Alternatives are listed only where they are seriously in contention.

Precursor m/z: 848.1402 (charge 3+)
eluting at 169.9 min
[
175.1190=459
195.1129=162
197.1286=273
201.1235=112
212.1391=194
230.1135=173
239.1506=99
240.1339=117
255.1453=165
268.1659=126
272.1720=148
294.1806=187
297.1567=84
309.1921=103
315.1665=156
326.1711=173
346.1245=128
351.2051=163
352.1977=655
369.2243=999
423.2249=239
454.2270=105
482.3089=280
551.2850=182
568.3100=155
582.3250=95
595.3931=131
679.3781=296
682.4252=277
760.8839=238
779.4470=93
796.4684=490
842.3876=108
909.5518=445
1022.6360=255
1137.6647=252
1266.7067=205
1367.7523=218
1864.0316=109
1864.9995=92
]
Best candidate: PPVEQKPGLTQTEDILNSILPPR (99%)
Explained intensity: 88% | Cleavages seen: 17 of 22 | Neutral mass: 2541.399 Da | Cleavage: one end was not made by the enzyme | Order not shown by the fragments: P7-Q11
Identified fragments:
[
175.1190=459 [y_1]
195.1129=162 [b_2]
197.1286=273 [internal-PV]
201.1235=112 [internal-SI]
212.1391=194 [n/a]
230.1135=173 [internal-TQ]
239.1506=99 [n/a]
240.1339=117 [n/a]
255.1453=165 [y_2-NH3]
268.1659=126 [internal-PGL]
272.1720=148 [y_2]
294.1806=187 [b_3]
297.1567=84 [internal-LNS-H2O]
309.1921=103 [n/a]
315.1665=156 [internal-LNS]
326.1711=173 [internal-PVE]
346.1245=128 [internal-TED]
351.2051=163 [n/a]
352.1977=655 [y_3-NH3]
369.2243=999 [y_3]
423.2249=239 [b_4]
454.2270=105 [internal-PVEQ]
482.3089=280 [y_4]
551.2850=182 [b_5]
568.3100=155 [n/a]
582.3250=95 [internal-PVEQK]
595.3931=131 [y_5]
679.3781=296 [b_6]
682.4252=277 [y_6]
760.8839=238 [b_14^2+]
779.4470=93 [y_7-NH3]
796.4684=490 [y_7]
842.3876=108 [n/a]
909.5518=445 [y_8]
1022.6360=255 [y_9]
1137.6647=252 [y_10]
1266.7067=205 [y_11]
1367.7523=218 [y_12]
1864.0316=109 [y_17]
1864.9995=92 [n/a]
]

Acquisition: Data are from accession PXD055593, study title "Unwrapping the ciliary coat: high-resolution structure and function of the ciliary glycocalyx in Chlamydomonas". The sample was sourced from Chlamydomonas reinhardtii. Conditions of this sample: strain: M32; genotype: wild type; material: isolated cilia. The peptides come from proteins digested with trypsin. The instrument in this experiment was Q Exactive HF; ions were fragmented by HCD.